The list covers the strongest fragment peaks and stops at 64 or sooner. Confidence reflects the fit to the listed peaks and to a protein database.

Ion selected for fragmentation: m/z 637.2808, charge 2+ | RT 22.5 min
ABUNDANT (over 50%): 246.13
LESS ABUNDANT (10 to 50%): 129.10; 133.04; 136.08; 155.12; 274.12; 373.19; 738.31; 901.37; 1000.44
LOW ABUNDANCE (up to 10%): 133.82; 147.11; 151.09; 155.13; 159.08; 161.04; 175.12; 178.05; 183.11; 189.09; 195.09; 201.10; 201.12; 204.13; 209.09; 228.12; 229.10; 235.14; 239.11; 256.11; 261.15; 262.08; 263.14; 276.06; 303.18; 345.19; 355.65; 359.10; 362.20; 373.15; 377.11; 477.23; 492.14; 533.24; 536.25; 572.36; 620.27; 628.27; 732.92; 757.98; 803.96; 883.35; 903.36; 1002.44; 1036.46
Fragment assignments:
147.11: y1
261.15: y2
362.20: y3
477.23: y4
738.31: y6
901.37: y7
1000.44: y8
274.12: b2
373.19: b3
536.25: b4
129.10: y1-H2O
883.35: y7-H2O
256.11: b2-H2O
133.04: a1
246.13: a2
345.19: a3
628.27: prec-H2O++
235.14: int(VY-CO)
262.08: int(TC(cam))
263.14: int(VY)
276.06: int(C(cam)D)
377.11: int(TC(cam)D)
136.08: imm(Y)
Suggested sequence: C(cam)LVYTC(cam)DTNK [99%]
Modifications: carbamidomethylation on C1 and carbamidomethylation on C6
Theoretical neutral mass: 1272.5479 Da
Explained intensity: 79%
Bond coverage: 7 of 9
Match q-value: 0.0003
From protein: Protein psiI (psiI, Q54I92)
Position in protein: 549-558
Residues whose order the peaks leave open: C1-L2, T5-C6

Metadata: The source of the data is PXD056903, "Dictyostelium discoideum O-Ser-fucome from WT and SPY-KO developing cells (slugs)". Organism(s): Dictyostelium discoideum. Anti-FOS antibody bead immunoprecipitation from CHAPS lysate, elution with methylfucoside in urea, reduction, alkylation, LysC/trypsin digestion, C18 cleanup; nanoLC 75 min gradient, Q Exactive Plus, stepped HCD, top 20. The sample: strain: AX3; genotype: wild type; treatment: immunoprecipitation with anti-O-Ser-fucose antibody; extract: anti-FOS immunoprecipitate. Digestion protease: trypsin. MS/MS on Q Exactive Plus, fragmentation by HCD.